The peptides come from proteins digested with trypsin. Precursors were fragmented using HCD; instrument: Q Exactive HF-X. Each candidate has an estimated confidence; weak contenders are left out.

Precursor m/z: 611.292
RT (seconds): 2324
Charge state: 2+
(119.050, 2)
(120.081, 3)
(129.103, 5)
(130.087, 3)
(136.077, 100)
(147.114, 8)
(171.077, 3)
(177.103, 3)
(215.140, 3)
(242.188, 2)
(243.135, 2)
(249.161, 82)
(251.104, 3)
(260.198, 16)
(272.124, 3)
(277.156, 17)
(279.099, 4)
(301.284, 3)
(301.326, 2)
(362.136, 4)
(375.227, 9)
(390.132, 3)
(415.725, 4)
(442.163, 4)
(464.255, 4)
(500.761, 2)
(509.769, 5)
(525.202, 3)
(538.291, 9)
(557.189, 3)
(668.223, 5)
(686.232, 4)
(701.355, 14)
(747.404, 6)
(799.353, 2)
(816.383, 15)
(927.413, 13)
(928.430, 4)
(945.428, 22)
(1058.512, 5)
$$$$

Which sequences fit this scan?
YLEN[Deamidated]YYDLK (0.99)

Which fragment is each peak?
136.077 is Y immonium | 249.161 is a2 | 945.428 is y7 | 277.156 is b2 | 260.198 is y2 | 816.383 is y6 | 701.355 is y5 | 927.413 is y7-H2O | 375.227 is y3 | 538.291 is y4 | 147.114 is y1 | 1058.512 is y8 | 129.103 is y1-H2O | 442.163 is int N[Deamidated]YY | 279.099 is int N[Deamidated]Y | 557.189 is int N[Deamidated]YYD | 130.087 is y1-NH3 | 251.104 is int N[Deamidated]Y-CO | 215.140 is int LE-CO | 242.188 is y2-H2O | 243.135 is int LE | 799.353 is y6-NH3